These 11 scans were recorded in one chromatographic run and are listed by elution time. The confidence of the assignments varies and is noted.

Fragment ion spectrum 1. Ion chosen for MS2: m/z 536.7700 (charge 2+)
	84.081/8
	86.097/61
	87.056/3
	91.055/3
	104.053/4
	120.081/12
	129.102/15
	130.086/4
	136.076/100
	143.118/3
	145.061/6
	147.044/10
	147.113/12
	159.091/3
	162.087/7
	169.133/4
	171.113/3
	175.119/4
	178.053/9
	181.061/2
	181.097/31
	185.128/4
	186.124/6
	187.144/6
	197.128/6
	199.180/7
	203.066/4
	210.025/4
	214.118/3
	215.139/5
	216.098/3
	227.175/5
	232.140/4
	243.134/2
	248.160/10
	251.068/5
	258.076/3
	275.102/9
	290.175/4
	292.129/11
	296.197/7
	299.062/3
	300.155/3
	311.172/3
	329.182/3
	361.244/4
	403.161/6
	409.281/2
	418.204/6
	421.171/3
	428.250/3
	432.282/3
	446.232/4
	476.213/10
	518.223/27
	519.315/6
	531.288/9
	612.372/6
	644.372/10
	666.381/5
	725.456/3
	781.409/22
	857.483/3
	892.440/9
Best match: YQDFSALTK
Est. probability: 99%
Modified residues: none | Monoisotopic mass: 1071.5237 Da
Assigned peaks: 84.081 K-NH3 immonium | 86.097 L/I immonium | 120.081 F immonium | 129.102 y1-H2O | 130.086 y1-NH3 | 136.076 Y immonium | 147.113 y1 | 185.128 AL internal | 187.144 LT-CO internal | 197.128 LT-H2O internal | 215.139 LT internal | 248.160 y2 | 275.102 b2-NH3 | 292.129 b2 | 361.244 y3 | 421.171 DFSA internal | 432.282 y4 | 446.232 y8-H2O(2+) | 519.315 y5 | 666.381 y6 | 781.409 y7 | 892.440 y8-NH3

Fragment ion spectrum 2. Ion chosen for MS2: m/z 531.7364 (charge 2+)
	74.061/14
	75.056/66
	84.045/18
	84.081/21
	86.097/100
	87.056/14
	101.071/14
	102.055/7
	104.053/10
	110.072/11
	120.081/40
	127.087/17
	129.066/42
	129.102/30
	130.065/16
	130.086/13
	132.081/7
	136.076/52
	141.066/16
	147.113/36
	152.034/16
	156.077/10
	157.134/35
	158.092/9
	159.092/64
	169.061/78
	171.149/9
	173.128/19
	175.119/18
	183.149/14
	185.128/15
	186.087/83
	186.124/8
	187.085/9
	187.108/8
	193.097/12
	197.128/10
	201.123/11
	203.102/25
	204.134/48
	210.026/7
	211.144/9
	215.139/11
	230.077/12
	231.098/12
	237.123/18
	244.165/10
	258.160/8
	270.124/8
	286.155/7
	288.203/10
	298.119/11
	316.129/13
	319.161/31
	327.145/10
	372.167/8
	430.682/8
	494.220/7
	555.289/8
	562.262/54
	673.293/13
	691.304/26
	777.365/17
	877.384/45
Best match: GQWEGWDGK
Est. probability: 99%
Modified residues: none | Monoisotopic mass: 1061.4567 Da
Assigned peaks: 84.045 E-H2O immonium | 84.081 K-NH3 immonium | 101.071 Q immonium | 102.055 E immonium | 129.102 y1-H2O | 130.086 y1-NH3 | 147.113 y1 | 158.092 a2 | 159.092 W immonium | 169.061 b2-NH3 | 186.087 b2 | 186.124 y2-H2O | 187.108 y2-NH3 | 204.134 y2 | 319.161 y3 | 372.167 b3 | 430.682 y7-NH3(2+) | 494.220 y8-H2O(2+) | 562.262 y5 | 673.293 y6-H2O | 691.304 y6 | 877.384 y7

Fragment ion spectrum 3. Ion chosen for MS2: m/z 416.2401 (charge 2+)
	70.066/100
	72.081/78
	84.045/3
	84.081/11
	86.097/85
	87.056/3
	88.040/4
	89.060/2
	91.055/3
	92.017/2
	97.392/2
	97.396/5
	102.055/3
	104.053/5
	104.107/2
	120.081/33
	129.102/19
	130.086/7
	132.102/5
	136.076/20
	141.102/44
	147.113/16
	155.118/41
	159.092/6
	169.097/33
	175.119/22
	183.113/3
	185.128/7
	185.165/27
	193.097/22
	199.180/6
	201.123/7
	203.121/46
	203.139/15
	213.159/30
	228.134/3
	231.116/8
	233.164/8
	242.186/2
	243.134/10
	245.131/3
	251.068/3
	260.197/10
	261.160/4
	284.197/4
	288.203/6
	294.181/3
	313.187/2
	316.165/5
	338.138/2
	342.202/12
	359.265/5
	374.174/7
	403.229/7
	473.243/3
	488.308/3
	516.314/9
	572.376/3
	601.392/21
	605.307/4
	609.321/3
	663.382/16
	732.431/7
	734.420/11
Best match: PAFLLDR
Est. probability: 55%
Assigned peaks: 70.066 P immonium | 86.097 L/I immonium | 88.040 D immonium | 120.081 F immonium | 141.102 a2 | 169.097 b2 | 175.119 y1 | 233.164 FL-CO internal | 261.160 FL internal | 316.165 b3 | 342.202 LLD internal | 403.229 y3 | 516.314 y4 | 663.382 y5 | 734.420 y6

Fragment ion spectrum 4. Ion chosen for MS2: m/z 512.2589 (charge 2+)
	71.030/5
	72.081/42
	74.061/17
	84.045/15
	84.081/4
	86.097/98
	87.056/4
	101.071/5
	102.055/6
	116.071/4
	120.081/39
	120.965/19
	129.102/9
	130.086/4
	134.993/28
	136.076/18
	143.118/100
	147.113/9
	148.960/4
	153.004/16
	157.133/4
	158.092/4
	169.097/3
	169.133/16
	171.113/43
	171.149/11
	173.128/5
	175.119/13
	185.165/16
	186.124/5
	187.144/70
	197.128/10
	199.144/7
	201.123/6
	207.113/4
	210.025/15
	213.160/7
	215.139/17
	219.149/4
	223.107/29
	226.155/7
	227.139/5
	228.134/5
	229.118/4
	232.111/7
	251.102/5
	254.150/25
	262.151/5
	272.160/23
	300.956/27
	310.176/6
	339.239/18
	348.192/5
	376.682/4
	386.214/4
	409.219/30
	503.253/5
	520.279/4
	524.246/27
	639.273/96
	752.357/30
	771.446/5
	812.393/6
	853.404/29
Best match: GLTIDDFSR
Est. probability: 99%
Modified residues: none | Monoisotopic mass: 1022.5033 Da | From protein: Malate dehydrogenase (PLOB_00045554, A0ABN8N0D7) | Species: Porites lobata
Assigned peaks: 74.061 T immonium | 86.097 L/I immonium | 120.081 F immonium | 143.118 a2 | 158.092 y1-NH3 | 171.113 b2 | 175.119 y1 | 187.144 LT-CO internal | 197.128 LT-H2O internal | 201.123 ID-CO internal | 215.139 LT internal | 229.118 ID internal | 254.150 b3-H2O | 262.151 y2 | 272.160 b3 | 376.682 y6(2+) | 409.219 y3 | 503.253 precursor-H2O(2+) | 524.246 y4 | 639.273 y5 | 752.357 y6 | 853.404 y7

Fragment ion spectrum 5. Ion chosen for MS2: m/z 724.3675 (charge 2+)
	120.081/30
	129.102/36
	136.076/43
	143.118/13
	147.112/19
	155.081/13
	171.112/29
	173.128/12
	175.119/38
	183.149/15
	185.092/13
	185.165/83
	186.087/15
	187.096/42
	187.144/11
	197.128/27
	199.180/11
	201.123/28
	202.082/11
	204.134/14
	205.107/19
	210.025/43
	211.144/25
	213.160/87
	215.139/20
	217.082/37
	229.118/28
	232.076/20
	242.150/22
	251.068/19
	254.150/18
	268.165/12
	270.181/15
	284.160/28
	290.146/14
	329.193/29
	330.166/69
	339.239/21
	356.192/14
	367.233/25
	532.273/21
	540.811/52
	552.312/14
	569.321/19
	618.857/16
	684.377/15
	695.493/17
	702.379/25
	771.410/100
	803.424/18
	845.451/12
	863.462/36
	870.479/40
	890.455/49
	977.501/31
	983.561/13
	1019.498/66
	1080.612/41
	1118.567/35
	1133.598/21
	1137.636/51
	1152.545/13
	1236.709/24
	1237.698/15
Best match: TDIVESTGILEDR
Est. probability: 99%
Modified residues: none | Monoisotopic mass: 1446.7202 Da | From protein: Uncharacterized protein (PLOB_00040345, A0ABN8PAS7) | Species: Porites lobata
Assigned peaks: 175.119 y1 | 217.082 b2 | 290.146 y2 | 330.166 b3 | 532.273 y4 | 702.379 y6 | 803.424 y7 | 890.455 y8 | 1019.498 y9 | 1118.567 y10

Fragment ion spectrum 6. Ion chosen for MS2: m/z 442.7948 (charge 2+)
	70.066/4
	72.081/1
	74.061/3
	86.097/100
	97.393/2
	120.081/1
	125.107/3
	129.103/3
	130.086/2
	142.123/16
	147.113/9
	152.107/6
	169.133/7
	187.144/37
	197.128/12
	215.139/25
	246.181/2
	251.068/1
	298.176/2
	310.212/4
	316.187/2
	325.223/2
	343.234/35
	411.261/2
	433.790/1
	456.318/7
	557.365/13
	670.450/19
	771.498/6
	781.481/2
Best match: LTITLPVK
Est. probability: 99%
Modified residues: none | Monoisotopic mass: 883.5743 Da | From protein: MD-2-related lipid-recognition domain-containing protein (PLOB_00015627, A0ABN8R7W8) | Species: Porites lobata
Assigned peaks: 70.066 P immonium | 72.081 V immonium | 74.061 T immonium | 86.097 L/I immonium | 129.103 y1-H2O | 130.086 y1-NH3 | 147.113 y1 | 187.144 a2 | 197.128 b2-H2O | 215.139 b2 | 246.181 y2 | 298.176 TIT-H2O internal | 310.212 b3-H2O | 316.187 TIT internal | 325.223 y3-H2O | 343.234 y3 | 411.261 b4-H2O | 433.790 precursor-H2O(2+) | 456.318 y4 | 557.365 y5 | 670.450 y6 | 771.498 y7

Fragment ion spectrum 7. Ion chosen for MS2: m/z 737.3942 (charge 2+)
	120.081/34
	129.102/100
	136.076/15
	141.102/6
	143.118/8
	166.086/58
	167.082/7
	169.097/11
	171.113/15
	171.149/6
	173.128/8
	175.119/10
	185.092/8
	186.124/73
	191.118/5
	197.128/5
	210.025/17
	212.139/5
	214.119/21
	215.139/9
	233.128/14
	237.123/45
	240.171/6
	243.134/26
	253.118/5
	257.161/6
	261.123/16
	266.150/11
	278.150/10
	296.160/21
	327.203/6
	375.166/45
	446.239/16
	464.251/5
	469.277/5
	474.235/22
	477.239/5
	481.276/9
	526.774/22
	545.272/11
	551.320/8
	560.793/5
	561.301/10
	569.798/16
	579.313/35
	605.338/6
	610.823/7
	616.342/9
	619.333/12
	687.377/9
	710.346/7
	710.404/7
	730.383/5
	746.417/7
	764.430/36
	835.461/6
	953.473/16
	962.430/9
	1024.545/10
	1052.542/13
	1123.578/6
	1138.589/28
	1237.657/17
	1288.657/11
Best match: GKPPTPSVPYNVAF
Est. probability: 99%
Modified residues: none | Monoisotopic mass: 1472.7664 Da | From protein: Uncharacterized protein (PLOB_00029709, A0ABN8RXD2) | Species: Porites lobata
Assigned peaks: 120.081 F immonium | 136.076 Y immonium | 143.118 VA-CO internal | 166.086 y1 | 167.082 PS-H2O internal | 169.097 b2-NH3 | 171.113 VA internal | 185.092 PS internal | 186.124 b2 | 197.128 VP internal | 214.119 NV internal | 233.128 PY-CO internal | 237.123 y2 | 261.123 PY internal | 266.150 b3-NH3 | 278.150 PPT-H2O internal | 296.160 PPT internal | 375.166 PYN internal | 464.251 b5-NH3 | 474.235 VPYN internal | 481.276 b5 | 545.272 PYNVA internal | 560.793 b11-H2O(2+) | 561.301 b6-NH3 | 569.798 b11(2+) | 579.313 PPTPSV internal | 610.823 b12-NH3(2+) | 619.333 b12(2+) | 710.346 y6 | 746.417 b8-H2O | 764.430 b8 | 1024.545 b10 | 1138.589 b11 | 1237.657 b12 | 1288.657 y12

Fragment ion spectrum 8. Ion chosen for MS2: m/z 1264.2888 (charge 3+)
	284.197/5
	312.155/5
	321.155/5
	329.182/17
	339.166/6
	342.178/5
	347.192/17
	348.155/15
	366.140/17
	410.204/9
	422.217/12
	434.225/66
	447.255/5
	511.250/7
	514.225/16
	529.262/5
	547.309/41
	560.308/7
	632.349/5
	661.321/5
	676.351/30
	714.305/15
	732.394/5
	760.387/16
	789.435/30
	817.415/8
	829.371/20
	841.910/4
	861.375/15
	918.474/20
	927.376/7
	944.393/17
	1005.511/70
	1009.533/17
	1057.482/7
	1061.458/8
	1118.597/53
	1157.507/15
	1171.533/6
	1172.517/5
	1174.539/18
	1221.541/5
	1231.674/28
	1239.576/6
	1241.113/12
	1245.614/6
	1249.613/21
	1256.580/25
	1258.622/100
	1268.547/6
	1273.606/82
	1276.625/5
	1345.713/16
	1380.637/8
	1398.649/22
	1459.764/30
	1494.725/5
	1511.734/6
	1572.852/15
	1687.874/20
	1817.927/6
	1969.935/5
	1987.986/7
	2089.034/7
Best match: LVAEFAEGENNVPGTTATGNEDLNNLLSELELSEAK isolated at M+2
Est. probability: 99%
Modified residues: none | Monoisotopic mass: 3787.8276 Da | From protein: CHAT domain-containing protein (PLOB_00048571, A0ABN8PV89) | Species: Porites lobata
Assigned peaks: 284.197 b3 | 329.182 y3-H2O | 342.178 LNN internal | 347.192 y3 | 348.155 AEF internal | 434.225 y4 | 529.262 PGTTAT internal | 547.309 y5 | 560.308 b5 | 676.351 y6 | 732.394 a7 | 760.387 b7 | 789.435 y7 | 817.415 b8 | 918.474 y8 | 1005.511 y9 | 1118.597 y10 | 1157.507 b11-NH3 | 1174.539 b11 | 1231.674 y11 | 1245.614 a12 | 1249.613 y24-H2O(2+) | 1256.580 b12-NH3 | 1258.622 y24(2+) | 1273.606 b12 | 1345.713 y12 | 1459.764 y13 | 1572.852 y14 | 1687.874 y15 | 1987.986 y18 | 2089.034 y19

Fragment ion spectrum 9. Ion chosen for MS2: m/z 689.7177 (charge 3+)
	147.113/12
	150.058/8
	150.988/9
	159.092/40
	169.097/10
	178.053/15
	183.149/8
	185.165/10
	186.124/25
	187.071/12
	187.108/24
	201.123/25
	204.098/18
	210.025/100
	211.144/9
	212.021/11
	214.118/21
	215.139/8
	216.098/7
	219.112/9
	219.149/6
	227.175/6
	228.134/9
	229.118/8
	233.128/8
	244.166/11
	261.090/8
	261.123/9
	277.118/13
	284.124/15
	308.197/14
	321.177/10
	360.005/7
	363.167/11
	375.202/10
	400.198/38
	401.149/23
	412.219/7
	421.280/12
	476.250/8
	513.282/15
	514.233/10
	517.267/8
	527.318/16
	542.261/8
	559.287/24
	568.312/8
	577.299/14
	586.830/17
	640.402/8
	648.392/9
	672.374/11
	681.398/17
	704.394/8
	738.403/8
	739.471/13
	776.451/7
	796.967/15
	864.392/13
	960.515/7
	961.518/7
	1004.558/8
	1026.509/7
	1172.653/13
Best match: WPFWLSPTQ(+0.98)AIVIPVSPK
Est. probability: 40%
Also possible: WPFWLSPTQAIVIPVSPK isolated at M+1 15%
Assigned peaks (best match): 147.113 y1 | 159.092 W immonium | 244.166 y2 | 527.318 y5 | 640.402 y6 | 739.471 y7

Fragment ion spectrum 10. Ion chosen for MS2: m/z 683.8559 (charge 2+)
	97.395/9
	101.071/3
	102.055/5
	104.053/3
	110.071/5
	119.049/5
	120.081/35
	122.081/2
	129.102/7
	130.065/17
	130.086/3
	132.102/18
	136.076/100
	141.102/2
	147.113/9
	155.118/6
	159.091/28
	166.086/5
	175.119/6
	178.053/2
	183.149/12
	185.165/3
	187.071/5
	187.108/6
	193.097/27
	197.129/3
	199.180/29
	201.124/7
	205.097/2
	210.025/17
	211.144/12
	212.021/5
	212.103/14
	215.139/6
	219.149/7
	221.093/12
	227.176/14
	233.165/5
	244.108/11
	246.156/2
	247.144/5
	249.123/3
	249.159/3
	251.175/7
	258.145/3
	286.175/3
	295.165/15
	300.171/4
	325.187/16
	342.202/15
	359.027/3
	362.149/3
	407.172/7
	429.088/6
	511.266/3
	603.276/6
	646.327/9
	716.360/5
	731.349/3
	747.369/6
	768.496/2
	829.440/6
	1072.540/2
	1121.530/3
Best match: IIDYPNIWGYL
Est. probability: 99%
Modified residues: none | Monoisotopic mass: 1365.6969 Da | From protein: GST C-terminal domain-containing protein (PLOB_00005203, A0ABN8QDQ4) | Species: Porites lobata
Assigned peaks: 132.102 y1 | 136.076 Y immonium | 159.091 W immonium | 199.180 a2 | 227.176 b2 | 295.165 y2 | 325.187 PNI internal | 342.202 b3 | 407.172 WGY internal | 511.266 PNIW internal | 716.360 b6 | 731.349 PNIWGY internal | 829.440 b7 | 1072.540 b9

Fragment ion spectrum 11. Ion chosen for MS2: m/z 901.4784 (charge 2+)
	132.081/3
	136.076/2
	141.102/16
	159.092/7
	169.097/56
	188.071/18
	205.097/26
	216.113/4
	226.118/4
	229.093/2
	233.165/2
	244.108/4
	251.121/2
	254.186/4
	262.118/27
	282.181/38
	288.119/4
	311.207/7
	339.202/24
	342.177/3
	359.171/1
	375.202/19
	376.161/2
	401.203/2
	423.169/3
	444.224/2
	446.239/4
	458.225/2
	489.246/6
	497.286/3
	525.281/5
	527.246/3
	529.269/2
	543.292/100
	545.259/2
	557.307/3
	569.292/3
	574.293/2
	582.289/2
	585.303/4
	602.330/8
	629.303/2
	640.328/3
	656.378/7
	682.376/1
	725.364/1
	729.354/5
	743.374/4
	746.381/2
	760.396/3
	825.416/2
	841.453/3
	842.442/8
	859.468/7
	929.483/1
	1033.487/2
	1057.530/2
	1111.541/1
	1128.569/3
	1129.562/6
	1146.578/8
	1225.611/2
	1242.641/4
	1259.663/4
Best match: LFNNLSAVSEAIPALGW
Est. probability: 99%
Modified residues: none | Monoisotopic mass: 1800.9410 Da | From protein: Adenylyl cyclase-associated protein (PLOB_00029836, A0ABN8NUV2) | Species: Porites lobata
Assigned peaks: 141.102 PA-CO internal | 159.092 W immonium | 169.097 PA internal | 205.097 y1 | 229.093 NN internal | 233.165 a2 | 244.108 y2-H2O | 262.118 y2 | 282.181 AIP internal | 288.119 SEA internal | 339.202 PALG internal | 342.177 NNL internal | 375.202 b3 | 376.161 FNN internal | 401.203 SEAI internal | 446.239 y4 | 489.246 b4 | 543.292 y5 | 585.303 b5-NH3 | 602.330 b5 | 656.378 y6 | 743.374 b7-NH3 | 760.396 b7 | 841.453 b8-H2O | 842.442 b8-NH3 | 859.468 b8 | 1057.530 b10-H2O | 1128.569 b11-H2O | 1129.562 b11-NH3 | 1146.578 b11 | 1242.641 b12-NH3 | 1259.663 b12

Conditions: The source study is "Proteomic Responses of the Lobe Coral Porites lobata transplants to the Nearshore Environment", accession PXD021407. The sample derives from Porites lobata. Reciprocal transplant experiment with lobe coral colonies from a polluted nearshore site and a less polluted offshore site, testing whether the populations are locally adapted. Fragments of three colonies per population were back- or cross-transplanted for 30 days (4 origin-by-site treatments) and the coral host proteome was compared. Recorded for this sample: material: coral fragment; extract: host S9 post-mitochondrial protein fraction, tryptic digest. The digest was prepared with trypsin. MS instrument: Q Exactive | fragmentation: HCD.